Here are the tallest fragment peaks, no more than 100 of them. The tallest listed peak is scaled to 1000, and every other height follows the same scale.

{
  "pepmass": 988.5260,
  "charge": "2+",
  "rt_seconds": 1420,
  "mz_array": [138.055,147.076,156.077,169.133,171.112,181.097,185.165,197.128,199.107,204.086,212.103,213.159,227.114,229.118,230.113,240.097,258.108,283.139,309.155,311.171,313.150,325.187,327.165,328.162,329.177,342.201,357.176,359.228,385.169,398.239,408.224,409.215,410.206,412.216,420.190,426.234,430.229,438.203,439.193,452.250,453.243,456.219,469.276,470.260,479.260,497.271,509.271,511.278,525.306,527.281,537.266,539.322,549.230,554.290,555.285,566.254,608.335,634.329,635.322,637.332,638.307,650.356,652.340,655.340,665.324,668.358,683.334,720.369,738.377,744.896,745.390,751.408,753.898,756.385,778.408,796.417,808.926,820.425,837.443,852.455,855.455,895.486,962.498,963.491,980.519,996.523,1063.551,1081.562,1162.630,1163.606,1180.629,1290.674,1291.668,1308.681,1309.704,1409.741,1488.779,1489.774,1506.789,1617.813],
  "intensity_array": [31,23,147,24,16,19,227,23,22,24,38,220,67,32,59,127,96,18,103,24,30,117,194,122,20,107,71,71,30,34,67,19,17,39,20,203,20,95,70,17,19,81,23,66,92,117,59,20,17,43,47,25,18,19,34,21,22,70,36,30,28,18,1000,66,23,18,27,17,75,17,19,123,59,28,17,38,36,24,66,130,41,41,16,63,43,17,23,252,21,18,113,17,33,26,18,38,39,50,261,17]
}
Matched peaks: {"156.077": "y1", "227.114": "y2", "328.162": "y3", "456.219": "y4", "555.285": "y5", "652.340": "y6", "751.408": "y7", "852.455": "y8", "980.519": "y9", "1081.562": "y10", "1180.629": "y11", "1308.681": "y12", "1409.741": "y13", "1506.789": "y14", "753.898": "y14++", "213.159": "b2", "342.201": "b3", "470.260": "b4", "668.358": "b6", "796.417": "b7", "895.486": "b8", "439.193": "y4-NH3", "634.329": "y6-H2O", "962.498": "y9-H2O", "963.491": "y9-NH3", "1063.551": "y10-H2O", "1163.606": "y11-NH3", "1290.674": "y12-H2O", "1291.668": "y12-NH3", "1488.779": "y14-H2O", "1489.774": "y14-NH3", "744.896": "y14-H2O++", "745.390": "y14-NH3++", "1617.813": "y15-NH3", "808.926": "y15-H2O++", "452.250": "b4-H2O", "778.408": "b7-H2O", "185.165": "a2", "169.133": "internal VP-CO", "171.112": "internal PT-CO", "181.097": "internal PT-H2O", "197.128": "internal VP", "199.107": "internal PT", "212.103": "internal TQ-H2O", "229.118": "internal VE", "230.113": "internal TQ", "240.097": "internal EQ-H2O", "258.108": "internal EQ", "309.155": "internal QPT-H2O", "325.187": "internal PVQ", "327.165": "internal QPT", "357.176": "internal VEQ", "426.234": "internal PTQV", "430.229": "internal TQVT", "497.271": "internal PVQTA", "527.281": "internal PTQVT", "655.340": "internal PTQVTQ"}
Peptide call: IVEQPTQVTQTVPVQTAH
Confidence: 99%
Molecular formula: C86H142N24O29; Precursor error: -0.0 ppm; Explained intensity: 78%; Protein's organism: Drosophila melanogaster; Measured neutral mass: 1975.037 Da; Peptide ends: one end was not made by the enzyme; Order not fixed by the main ion series: I1-V2

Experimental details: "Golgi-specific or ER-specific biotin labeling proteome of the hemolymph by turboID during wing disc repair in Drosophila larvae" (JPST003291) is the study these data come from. The analysed material came from Drosophila melanogaster. Sample conditions: material: larval hemolymph; genotype: fat body Mgat2-V5-TurboID (Golgi-targeted); treatment: wing disc ablation. enzyme=trypsin. The spectra come from Q Exactive, and fragmentation was by HCD.